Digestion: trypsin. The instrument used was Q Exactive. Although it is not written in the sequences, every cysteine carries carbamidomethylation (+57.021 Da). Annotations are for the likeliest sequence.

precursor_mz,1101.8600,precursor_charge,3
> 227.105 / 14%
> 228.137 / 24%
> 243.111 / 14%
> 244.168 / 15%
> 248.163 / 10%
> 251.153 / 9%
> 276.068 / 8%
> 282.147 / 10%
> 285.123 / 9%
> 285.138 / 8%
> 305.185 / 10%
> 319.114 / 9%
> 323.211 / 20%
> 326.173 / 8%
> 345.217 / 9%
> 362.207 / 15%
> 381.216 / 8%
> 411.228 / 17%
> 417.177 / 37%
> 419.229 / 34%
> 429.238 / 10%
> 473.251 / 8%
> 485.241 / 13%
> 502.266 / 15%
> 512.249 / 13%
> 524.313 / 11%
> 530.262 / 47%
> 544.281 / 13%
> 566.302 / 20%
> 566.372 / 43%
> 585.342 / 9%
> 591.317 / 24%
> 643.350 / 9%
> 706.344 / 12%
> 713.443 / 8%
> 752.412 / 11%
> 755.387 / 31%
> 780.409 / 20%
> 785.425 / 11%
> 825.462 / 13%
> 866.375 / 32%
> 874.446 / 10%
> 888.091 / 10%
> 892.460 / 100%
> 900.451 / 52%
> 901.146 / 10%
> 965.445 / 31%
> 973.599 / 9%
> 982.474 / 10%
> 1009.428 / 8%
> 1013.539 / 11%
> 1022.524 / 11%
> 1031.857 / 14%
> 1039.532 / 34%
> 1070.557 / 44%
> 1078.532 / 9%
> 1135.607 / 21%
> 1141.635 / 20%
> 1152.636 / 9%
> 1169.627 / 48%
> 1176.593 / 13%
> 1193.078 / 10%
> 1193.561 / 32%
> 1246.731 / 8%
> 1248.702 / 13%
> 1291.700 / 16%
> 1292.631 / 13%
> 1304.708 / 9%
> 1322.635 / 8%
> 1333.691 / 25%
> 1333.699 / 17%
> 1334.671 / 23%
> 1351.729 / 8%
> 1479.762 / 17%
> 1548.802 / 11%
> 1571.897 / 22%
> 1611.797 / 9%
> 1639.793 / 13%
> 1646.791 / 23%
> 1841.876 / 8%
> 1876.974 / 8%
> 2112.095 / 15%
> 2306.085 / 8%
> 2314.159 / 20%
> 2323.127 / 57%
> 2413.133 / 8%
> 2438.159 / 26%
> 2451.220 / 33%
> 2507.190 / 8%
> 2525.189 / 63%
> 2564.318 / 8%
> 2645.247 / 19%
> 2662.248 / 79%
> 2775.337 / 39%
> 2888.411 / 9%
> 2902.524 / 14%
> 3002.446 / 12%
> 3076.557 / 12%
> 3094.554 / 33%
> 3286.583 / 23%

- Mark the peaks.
  y2 (248.16); y3 (305.19); y4 (362.21); y5 (419.23); y6 (566.30); y9 (892.46); y10 (1039.53); y11 (1176.59); y13 (1334.67); b5 (585.34); b7 (785.43); b8 (900.45); b9 (1013.54); b10 (1070.56); b11 (1169.63); b15 (1841.88); y9-H2O (874.45); y21-H2O(2+) (1193.56); a11 (1141.64)

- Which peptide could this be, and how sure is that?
  ISRVEAEDLGVYYCWQGTHFPQTFGGGTK (firm)

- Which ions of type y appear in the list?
  y2, y3, y4, y5, y6, y9, y10, y11 and y13.